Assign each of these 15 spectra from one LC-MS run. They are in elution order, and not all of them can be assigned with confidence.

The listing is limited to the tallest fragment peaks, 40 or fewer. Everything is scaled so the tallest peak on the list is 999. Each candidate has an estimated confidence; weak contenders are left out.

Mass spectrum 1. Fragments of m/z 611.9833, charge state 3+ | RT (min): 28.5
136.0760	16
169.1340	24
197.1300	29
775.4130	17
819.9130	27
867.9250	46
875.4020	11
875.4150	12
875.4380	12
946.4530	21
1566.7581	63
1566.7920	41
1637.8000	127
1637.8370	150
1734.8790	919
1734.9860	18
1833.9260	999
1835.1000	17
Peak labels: 875.4150 y7; 946.4530 y8 +A; 1566.7920 y14; 1637.8000 y15 +A; 1734.8790 y16 +P; 867.9250 y16++; 197.1300 b2 +VP; 775.4130 b8; 169.1340 a2; 1833.9260 p; 136.0760 imm Y
Putative IDs: {"VPAGSTVYLANQDNKEK": "good, 90%"}

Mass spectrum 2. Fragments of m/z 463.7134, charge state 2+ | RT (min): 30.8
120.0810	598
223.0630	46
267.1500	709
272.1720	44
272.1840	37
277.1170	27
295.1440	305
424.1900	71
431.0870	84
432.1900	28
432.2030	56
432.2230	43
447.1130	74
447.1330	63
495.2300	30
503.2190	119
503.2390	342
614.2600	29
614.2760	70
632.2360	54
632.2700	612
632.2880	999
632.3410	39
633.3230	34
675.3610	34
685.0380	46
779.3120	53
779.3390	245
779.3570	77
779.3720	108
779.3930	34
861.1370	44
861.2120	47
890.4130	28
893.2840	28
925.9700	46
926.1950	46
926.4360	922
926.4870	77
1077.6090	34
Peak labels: 272.1720 y2 +PR; 432.2030 y3 +C[Carbamidomethyl]; 503.2390 y4 +A; 632.2880 y5 +E; 779.3570 y6 +F; 295.1440 b2 +FF; 424.1900 b3 +E; 495.2300 b4 +A; 614.2760 y5-H2O; 267.1500 a2; 277.1170 internal FE; 120.0810 imm F
Putative IDs: {"FFEAC[Carbamidomethyl]PR": "firm, 99%"}

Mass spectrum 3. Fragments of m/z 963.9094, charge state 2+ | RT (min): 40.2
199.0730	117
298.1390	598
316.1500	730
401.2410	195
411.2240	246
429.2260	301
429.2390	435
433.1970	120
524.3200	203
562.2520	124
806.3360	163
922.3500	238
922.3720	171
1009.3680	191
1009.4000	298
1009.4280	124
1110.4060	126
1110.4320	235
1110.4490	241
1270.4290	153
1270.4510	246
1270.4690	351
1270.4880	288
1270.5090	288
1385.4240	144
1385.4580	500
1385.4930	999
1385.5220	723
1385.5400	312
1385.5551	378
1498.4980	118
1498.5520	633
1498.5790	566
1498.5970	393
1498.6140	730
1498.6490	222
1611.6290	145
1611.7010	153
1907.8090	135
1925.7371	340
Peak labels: 433.1970 y3 +EER; 562.2520 y4 +E; 922.3500 y7 +C[Carbamidomethyl]AE; 1009.4000 y8 +S; 1110.4320 y9 +T; 1270.4690 y10 +C[Carbamidomethyl]; 1385.4930 y11 +D; 1498.5790 y12 +L; 806.3360 y13++ +I; 316.1500 b3 +ESV; 429.2390 b4 +I; 199.0730 b2-H2O; 298.1390 b3-H2O; 411.2240 b4-H2O; 401.2410 a4
Putative IDs: {"ESVILDC[Carbamidomethyl]TSC[Carbamidomethyl]AEEEER": "firm, 99%"}

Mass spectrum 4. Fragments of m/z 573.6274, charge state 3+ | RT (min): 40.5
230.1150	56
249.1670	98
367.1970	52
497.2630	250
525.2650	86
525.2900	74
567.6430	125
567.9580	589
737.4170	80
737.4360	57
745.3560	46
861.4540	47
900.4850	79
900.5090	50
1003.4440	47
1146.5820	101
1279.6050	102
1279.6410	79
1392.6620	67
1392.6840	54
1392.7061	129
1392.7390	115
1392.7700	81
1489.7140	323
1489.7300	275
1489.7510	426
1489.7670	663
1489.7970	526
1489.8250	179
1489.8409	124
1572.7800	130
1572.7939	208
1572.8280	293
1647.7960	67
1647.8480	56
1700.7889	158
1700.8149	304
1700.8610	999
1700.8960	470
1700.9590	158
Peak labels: 1279.6410 y10; 1392.7061 y11 +L; 1489.7670 y12 +P; 497.2630 y12+++; 1647.8480 y14 +GT; 230.1150 b3 +AGT; 1572.7800 b14; 1572.7939 y13-H2O; 567.9580 p-NH3+++
Putative IDs: {"AGTPLYLINRDDNEK": "good, 90%"}

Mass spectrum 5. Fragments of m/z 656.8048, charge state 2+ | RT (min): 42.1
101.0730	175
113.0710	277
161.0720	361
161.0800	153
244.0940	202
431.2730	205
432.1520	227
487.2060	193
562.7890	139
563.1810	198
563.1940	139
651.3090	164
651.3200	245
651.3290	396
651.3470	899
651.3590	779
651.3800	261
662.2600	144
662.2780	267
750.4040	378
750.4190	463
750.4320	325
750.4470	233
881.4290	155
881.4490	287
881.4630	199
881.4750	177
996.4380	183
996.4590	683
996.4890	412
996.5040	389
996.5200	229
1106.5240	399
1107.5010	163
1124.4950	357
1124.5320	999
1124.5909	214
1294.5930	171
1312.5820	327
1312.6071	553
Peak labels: 651.3470 y6; 750.4190 y7 +V; 881.4490 y8 +M; 996.4890 y9 +D; 1124.5320 y10 +Q; 432.1520 b4; 563.1940 b5 +M; 662.2600 b6 +V; 1106.5240 y10-H2O; 1107.5010 y10-NH3; 161.0720 a2
Putative IDs: {"GMQDMVGYVGQK": "good, 90%"}

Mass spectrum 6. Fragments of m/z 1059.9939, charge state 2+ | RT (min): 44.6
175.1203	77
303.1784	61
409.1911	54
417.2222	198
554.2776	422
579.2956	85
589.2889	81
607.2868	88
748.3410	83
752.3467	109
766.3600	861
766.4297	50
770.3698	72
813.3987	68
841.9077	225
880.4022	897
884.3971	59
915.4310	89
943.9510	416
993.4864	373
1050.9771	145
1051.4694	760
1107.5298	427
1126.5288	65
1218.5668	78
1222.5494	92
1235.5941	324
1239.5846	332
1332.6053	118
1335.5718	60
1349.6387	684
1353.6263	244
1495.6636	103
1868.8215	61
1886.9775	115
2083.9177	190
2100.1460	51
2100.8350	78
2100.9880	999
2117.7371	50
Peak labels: 175.1203 y1 +R; 303.1784 y2 +Q; 417.2222 y3 +N; 554.2776 y4 +H; 766.3600 y6 +PD; 880.4022 y7 +N; 993.4864 y8 +I; 1107.5298 y9 +N; 1235.5941 y10 +Q; 1349.6387 y11 +N; 813.3987 y13++ +LY; 841.9077 y14++ +G; 915.4310 y15++ +F; 943.9510 y16++ +G; 607.2868 b6; 884.3971 b8 +YN; 1239.5846 b11 +QNI; 1353.6263 b12 +N; 748.3410 y6-H2O; 1218.5668 y10-NH3; 1332.6053 y11-NH3; 1495.6636 y12-NH3; 589.2889 b6-H2O; 752.3467 b7-H2O; 1222.5494 b11-NH3; 579.2956 a6; 1050.9771 p-H2O++; 1051.4694 p-NH3++
Putative IDs: {"MTGFGLYNQNINPDHNQR": "firm, 99%"}

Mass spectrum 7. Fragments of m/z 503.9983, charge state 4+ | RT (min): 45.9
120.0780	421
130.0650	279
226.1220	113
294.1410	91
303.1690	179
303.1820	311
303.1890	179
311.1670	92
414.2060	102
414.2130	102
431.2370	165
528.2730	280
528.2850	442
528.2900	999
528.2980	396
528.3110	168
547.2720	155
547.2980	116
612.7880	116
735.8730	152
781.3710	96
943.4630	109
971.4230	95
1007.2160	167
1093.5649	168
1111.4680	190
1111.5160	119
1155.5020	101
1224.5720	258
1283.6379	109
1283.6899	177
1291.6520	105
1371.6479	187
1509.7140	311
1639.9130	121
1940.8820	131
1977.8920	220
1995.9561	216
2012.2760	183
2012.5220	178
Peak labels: 303.1820 y3 +AGR; 431.2370 y4 +Q; 528.2900 y5 +P; 735.8730 y13++; 1111.5160 b10; 1224.5720 b11 +I; 612.7880 b11++; 1371.6479 b12 +F; 414.2130 y4-NH3; 120.0780 imm F
Putative IDs: {"ENLADPERADIFNPQAGR": "good, 90%"}

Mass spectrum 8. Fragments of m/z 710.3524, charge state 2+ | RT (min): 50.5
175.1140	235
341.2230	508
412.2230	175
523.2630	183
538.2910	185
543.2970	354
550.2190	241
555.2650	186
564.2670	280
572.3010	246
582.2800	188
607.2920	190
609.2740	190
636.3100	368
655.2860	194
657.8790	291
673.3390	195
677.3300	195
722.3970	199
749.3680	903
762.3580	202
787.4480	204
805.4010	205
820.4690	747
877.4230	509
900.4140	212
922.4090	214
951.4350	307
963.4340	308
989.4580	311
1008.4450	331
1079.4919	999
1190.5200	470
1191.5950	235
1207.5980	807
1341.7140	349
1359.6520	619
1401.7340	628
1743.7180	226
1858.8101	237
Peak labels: 749.3680 y6; 877.4230 y7 +Q; 1008.4450 y8 +M; 1079.4919 y9 +A; 341.2230 b3 +VLQ; 543.2970 b5 +AM; 1190.5200 y10-NH3
Putative IDs: {"VLQAMQLMTDNR": "good, 90%"}

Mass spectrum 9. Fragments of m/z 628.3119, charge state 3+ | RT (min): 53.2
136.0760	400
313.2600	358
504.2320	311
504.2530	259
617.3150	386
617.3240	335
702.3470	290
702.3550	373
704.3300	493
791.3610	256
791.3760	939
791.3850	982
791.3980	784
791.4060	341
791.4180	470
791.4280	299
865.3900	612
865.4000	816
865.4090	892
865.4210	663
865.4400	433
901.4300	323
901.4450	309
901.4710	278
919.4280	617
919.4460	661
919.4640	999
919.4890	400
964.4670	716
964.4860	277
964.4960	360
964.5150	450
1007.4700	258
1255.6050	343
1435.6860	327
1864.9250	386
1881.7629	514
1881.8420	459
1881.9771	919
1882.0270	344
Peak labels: 504.2320 y4; 617.3240 y5 +L; 791.3850 y7 +SS; 919.4460 y8 +Q; 702.3470 b7; 865.4090 b8 +Y; 964.4860 b9 +V; 901.4300 y8-H2O; 136.0760 imm Y
Putative IDs: {"LPEGSAFYVQSSLEAER": "good, 90%"}

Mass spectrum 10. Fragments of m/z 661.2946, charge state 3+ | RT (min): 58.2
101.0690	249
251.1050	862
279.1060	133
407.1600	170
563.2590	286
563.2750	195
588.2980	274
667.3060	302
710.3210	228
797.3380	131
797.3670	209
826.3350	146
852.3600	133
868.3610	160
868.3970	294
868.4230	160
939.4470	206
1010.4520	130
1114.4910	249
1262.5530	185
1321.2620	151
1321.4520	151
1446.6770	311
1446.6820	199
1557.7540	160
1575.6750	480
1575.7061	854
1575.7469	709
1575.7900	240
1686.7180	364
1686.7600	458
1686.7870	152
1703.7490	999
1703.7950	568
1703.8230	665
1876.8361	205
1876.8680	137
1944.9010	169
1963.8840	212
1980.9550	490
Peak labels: 563.2590 y4; 710.3210 y5 +F; 797.3670 y6 +S; 868.3970 y7 +A; 939.4470 y8 +A; 1262.5530 y11 +DHA; 667.3060 y12++ +A; 1446.6770 y13 +L; 1575.7061 y14 +E; 1703.7950 y15 +Q; 407.1600 b3 +DYQ; 1114.4910 b10; 1686.7600 y15-NH3; 251.1050 a2
Putative IDs: {"DYQELADHAAASFEC[Carbamidomethyl]VR": "firm, 99%"}

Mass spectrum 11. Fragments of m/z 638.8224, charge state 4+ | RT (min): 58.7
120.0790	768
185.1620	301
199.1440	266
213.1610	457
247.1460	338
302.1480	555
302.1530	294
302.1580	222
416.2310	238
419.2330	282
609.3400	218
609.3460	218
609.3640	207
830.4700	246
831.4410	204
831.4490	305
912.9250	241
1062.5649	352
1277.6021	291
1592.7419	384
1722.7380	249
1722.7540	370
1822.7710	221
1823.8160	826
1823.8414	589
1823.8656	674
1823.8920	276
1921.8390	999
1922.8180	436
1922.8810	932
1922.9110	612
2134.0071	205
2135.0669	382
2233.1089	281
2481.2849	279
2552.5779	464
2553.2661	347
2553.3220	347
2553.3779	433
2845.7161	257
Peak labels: 609.3460 y5; 1592.7419 y14; 2233.1089 y20; 2481.2849 y22 +TF; 419.2330 b4; 302.1480 b3-H2O; 120.0790 imm F
Putative IDs: {"ATFVVLVTEGNGHVEMVC[Carbamidomethyl]PHLSR": "tentative, 60%"}

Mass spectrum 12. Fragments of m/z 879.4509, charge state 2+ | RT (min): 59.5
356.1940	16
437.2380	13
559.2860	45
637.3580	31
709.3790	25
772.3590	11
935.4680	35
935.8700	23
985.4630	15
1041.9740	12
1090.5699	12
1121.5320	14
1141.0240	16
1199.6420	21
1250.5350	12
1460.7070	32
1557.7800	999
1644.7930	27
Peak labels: 559.2860 y5; 935.4680 y8 +YNV; 1121.5320 y9 +W; 1460.7070 y12 +PLE; 1557.7800 y13 +P; 1644.7930 y14 +S; 637.3580 b6; 437.2380 internal PPLE
Putative IDs: {"LSPPLEWYNVPEGTR": "good, 90%"}

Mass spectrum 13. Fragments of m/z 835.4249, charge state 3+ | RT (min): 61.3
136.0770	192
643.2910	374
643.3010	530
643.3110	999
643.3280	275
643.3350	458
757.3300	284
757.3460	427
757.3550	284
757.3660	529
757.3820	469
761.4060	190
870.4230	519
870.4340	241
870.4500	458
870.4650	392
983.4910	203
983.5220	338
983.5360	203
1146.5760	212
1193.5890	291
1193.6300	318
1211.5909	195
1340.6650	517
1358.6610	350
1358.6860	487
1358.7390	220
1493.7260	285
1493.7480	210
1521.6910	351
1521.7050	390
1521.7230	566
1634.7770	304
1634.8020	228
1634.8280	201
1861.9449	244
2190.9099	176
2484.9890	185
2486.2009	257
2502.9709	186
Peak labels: 643.3110 y6; 757.3550 y7 +N; 870.4500 y8 +L; 983.5220 y9 +I; 1146.5760 y10 +Y; 1211.5909 b12; 1358.6860 b13 +F; 1521.7230 b14 +Y; 1634.8280 b15 +I; 1861.9449 b17 +LN; 1193.5890 b12-H2O; 1340.6650 b13-H2O; 1493.7260 a14; 136.0770 imm Y
Putative IDs: {"IGDVYHIPAGSTFYILNPGEGQR": "good, 90%"}

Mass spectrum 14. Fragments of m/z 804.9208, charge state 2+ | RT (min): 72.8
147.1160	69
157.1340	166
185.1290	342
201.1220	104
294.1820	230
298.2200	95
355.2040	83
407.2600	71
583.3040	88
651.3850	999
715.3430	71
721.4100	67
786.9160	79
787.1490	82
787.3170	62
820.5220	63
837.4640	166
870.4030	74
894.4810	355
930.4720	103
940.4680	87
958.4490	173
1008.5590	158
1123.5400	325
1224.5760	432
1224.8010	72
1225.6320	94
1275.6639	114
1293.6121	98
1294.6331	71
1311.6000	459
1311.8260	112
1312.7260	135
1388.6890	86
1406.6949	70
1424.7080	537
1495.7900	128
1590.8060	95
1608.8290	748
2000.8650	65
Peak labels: 294.1820 y2 +FK; 407.2600 y3 +I; 651.3850 y5 +PF; 837.4640 y6 +W; 894.4810 y7 +G; 1123.5400 y9 +DN; 1224.5760 y10 +T; 1424.7080 y12 +LS; 185.1290 b2 +LA; 715.3430 b7; 958.4490 b9 +GW; 1293.6121 y11-H2O; 1294.6331 y11-NH3; 1406.6949 y12-H2O; 583.3040 b6-H2O; 940.4680 b9-H2O; 157.1340 a2; 1608.8290 p; 201.1220 internal LS
Putative IDs: {"LALSTDNGWPFIFK": "firm, 99%"}

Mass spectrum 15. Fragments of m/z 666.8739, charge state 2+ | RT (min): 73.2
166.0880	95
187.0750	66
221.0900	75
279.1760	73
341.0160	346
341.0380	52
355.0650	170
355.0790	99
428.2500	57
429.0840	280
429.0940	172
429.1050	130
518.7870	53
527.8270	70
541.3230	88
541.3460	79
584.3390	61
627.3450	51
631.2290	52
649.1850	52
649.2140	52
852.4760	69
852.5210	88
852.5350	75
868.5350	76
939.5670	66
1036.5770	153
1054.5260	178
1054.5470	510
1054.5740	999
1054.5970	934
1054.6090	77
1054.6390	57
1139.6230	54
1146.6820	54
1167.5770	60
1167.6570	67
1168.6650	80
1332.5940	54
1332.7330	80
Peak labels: 166.0880 y1 +F; 1146.6820 y10; 187.0750 b2 +GE; 428.2500 b4 +IK; 852.5210 b8; 939.5670 b9 +S; 1054.5740 b10 +D; 1167.6570 b11 +I; 584.3390 b11++; 1036.5770 b10-H2O; 518.7870 b10-H2O++; 1168.6650 b11 13C
Putative IDs: {"GEIKLPTLSDIF": "firm, 99%"}

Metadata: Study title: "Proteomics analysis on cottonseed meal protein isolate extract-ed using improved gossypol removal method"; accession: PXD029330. Material from Gossypium hirsutum was analysed. Alkaline protein extraction and acid precipitation, then 0.34 M phosphoric acid in 95% ethanol gossypol removal. Filter-based trypsin digestion. Nano-LC C18, 75 min gradient, TripleTOF 6600 data-dependent acquisition, top 30 precursors. Recorded for this sample: material: cottonseed meal protein isolate; treatment: gossypol removal (phosphoric acid in ethanol). Digestion: trypsin. MS instrument: TripleTOF 6600.